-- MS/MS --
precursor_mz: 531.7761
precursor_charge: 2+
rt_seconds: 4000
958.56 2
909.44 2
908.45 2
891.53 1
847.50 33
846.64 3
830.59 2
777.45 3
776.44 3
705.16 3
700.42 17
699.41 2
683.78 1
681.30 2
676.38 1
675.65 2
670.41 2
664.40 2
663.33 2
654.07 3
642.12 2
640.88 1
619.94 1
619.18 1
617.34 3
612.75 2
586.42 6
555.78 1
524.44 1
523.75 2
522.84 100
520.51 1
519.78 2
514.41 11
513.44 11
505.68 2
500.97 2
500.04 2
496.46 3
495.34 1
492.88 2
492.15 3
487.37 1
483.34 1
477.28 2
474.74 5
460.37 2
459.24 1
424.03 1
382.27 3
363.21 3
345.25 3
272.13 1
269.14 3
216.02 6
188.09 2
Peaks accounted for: 216.02 [b2], 269.14 [y2], 345.25 [b3-H2O], 363.21 [b3], 382.27 [y3], 474.74 [y8²⁺], 477.28 [b4], 522.84 [parent-H2O²⁺], 586.42 [y5], 664.40 [b6-NH3], 700.42 [y6], 776.44 [b7-H2O], 847.50 [y7]
Hits:
#1 NTFNGFLNK[+8.0142]: confident
PTMs: a heavy SILAC label on K9 | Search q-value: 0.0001 | Protein match: MutT/nudix family protein (NWMN_1571, A0A0H3KGZ4) | Measured neutral mass: 1061.538 Da | Stretches of unproven order: G5-F6, N8-K9

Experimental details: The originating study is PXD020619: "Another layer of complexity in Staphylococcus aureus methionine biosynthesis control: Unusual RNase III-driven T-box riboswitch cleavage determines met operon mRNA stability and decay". Organism(s): Staphylococcus aureus subsp. aureus str. Newman. The sample was digested using trypsin. Precursors were fragmented using CID. Fragment tolerance: 0.5 m/z.